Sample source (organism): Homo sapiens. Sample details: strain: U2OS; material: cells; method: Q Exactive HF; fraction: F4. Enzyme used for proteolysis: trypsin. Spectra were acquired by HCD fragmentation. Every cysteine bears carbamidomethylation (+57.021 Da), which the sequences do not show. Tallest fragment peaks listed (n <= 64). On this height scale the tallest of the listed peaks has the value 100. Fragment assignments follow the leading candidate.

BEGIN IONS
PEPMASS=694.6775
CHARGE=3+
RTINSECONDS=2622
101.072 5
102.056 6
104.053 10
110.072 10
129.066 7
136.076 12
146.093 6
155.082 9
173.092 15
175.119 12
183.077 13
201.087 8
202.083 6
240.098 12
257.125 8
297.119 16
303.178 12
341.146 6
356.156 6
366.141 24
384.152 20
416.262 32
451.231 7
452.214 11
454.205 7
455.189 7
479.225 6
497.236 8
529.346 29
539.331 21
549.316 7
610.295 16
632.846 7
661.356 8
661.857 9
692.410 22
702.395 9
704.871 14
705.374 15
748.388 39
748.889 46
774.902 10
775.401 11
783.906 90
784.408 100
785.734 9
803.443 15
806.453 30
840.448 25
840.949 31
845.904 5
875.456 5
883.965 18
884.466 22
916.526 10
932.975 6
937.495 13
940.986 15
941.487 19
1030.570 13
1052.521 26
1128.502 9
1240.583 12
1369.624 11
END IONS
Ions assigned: y1 +R = 175.119, y5 = 539.331, y6 +Y = 702.395, y7 +T = 803.443, y8 +L = 916.526, y9 +N = 1030.570, y11++ +PH = 632.846, y12++ +G = 661.356, y13++ +S = 704.871, y14++ +S = 748.388, y15++ +A = 783.906, y16++ +L = 840.448, y17++ +S = 883.965, y18++ +N = 940.986, b2 +EA = 201.087, y15-H2O++ = 774.902, y17-NH3++ = 875.456, b2-H2O = 183.077, b3-H2O = 297.119, b4-H2O = 384.152, b5-H2O = 497.236, a1 = 102.056, a2 = 173.092, int. GP = 155.082, int. NS = 202.083, imm. H = 110.072, imm. Y = 136.076, y12++ 13C = 661.857, y13++ 13C = 705.374, y14++ 13C = 748.889, y15-H2O++ 13C = 775.401, y15++ 13C = 784.408, y16++ 13C = 840.949, y17++ 13C = 884.466, y18++ 13C = 941.487
Candidates, best first:
* EANSLASSGPHNLTYPLGPR isolated at M+1, 90%
Molecular formula: C90H141N27O30 | Calculated mass: 2080.0338 Da | Bond coverage: 14 of 19 | From protein: BTB/POZ domain-containing protein KCTD20 (KCTD20, Q7Z5Y7) | Taxon: Homo sapiens | Measured neutral mass: 2081.011 Da (M+1 peak) | Order not shown by the fragments: E1-A2, P10-H11, P16-P19